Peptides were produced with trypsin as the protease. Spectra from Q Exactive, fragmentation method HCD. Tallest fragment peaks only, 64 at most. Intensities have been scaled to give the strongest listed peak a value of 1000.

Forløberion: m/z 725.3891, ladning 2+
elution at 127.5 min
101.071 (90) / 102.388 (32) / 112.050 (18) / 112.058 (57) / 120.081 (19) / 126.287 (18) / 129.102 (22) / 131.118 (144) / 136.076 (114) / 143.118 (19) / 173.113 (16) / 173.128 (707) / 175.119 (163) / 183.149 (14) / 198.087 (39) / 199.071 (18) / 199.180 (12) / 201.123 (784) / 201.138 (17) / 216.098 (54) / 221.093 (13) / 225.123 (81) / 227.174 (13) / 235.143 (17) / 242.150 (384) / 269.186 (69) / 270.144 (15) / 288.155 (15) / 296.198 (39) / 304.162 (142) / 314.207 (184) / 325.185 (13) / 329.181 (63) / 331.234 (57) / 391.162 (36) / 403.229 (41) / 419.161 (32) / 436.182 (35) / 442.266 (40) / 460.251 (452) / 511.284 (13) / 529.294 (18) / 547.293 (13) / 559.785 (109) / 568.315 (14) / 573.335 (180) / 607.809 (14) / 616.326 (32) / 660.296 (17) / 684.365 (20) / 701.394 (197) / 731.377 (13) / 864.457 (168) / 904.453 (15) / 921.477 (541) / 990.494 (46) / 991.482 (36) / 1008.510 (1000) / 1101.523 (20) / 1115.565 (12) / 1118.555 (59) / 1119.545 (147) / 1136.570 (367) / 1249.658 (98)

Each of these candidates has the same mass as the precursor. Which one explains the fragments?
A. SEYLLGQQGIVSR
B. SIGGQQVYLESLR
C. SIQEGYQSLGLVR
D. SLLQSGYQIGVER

Answer: D

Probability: 99%
Peak labels: 101.071 is imm(Q), 136.076 is imm(Y), 173.128 is a2, 175.119 is y1, 198.087 is internal QS-H2O, 199.180 is internal LL-CO, 201.123 is b2, 216.098 is internal QS, 221.093 is internal GY, 227.174 is internal LL, 242.150 is internal LQ, 296.198 is b3-H2O, 304.162 is y2, 314.207 is b3, 329.181 is internal LQS, 403.229 is y3, 436.182 is internal QSGY, 442.266 is b4, 460.251 is y4, 511.284 is b5-H2O, 529.294 is b5, 559.785 is y10-H2O²⁺, 568.315 is b6-H2O, 573.335 is y5, 616.326 is y11-H2O²⁺, 684.365 is y6-NH3, 701.394 is y6, 731.377 is b7-H2O, 864.457 is y7, 904.453 is y8-NH3, 921.477 is y8, 990.494 is y9-H2O, 991.482 is y9-NH3, 1008.510 is y9, 1118.555 is y10-H2O, 1119.545 is y10-NH3, 1136.570 is y10, 1249.658 is y11